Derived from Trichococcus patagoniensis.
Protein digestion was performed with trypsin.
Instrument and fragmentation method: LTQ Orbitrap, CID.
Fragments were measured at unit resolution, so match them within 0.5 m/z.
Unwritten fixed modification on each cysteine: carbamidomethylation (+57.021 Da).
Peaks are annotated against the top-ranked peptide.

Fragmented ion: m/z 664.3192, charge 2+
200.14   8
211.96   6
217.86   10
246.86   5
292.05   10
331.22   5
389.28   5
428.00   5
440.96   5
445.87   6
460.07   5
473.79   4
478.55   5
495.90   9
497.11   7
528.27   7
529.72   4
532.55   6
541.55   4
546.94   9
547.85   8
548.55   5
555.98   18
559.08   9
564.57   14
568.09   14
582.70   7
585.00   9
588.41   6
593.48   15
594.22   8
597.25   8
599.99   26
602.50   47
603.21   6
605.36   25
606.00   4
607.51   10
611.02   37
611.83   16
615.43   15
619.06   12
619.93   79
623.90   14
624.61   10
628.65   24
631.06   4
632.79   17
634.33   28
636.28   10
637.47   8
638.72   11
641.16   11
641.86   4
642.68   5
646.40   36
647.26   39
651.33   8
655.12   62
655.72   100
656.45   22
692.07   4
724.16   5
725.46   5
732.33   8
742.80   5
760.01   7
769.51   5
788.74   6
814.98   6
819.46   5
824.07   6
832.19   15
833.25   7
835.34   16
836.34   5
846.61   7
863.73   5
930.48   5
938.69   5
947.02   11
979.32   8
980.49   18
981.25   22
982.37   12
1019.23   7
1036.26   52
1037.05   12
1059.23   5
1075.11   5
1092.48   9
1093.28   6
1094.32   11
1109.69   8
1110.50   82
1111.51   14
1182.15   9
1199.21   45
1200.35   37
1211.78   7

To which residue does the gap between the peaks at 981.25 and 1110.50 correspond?
Difference 129.25, in line with glutamate (E) (residue mass 129.04).

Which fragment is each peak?
217.86 is y(2), 832.19 is y(7), 979.32 is y(8), 1036.26 is y(9), 1199.21 is y(10), 292.05 is b(2), 495.90 is b(4), 981.25 is b(8), 1110.50 is b(9), 619.93 is b(10)(2+), 1019.23 is y(9)-17, 835.34 is b(7)-17, 1092.48 is b(9)-18, 655.12 is parent-18(2+), 833.25 is y(7)+i, 836.34 is b(7)-17+i, 982.37 is b(8)+i, 1111.51 is b(9)+i, 1200.35 is y(10)+i

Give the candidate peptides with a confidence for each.
KYGFKNNEEQA, probability 99%

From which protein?
Large ribosomal subunit protein bL31B (rpmE2, A0A2T5IF26), residues 77 to 87.

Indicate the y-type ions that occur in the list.
y2, y7, y8, y9 and y10.

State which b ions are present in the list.
b2, b4, b8, b9 and b10.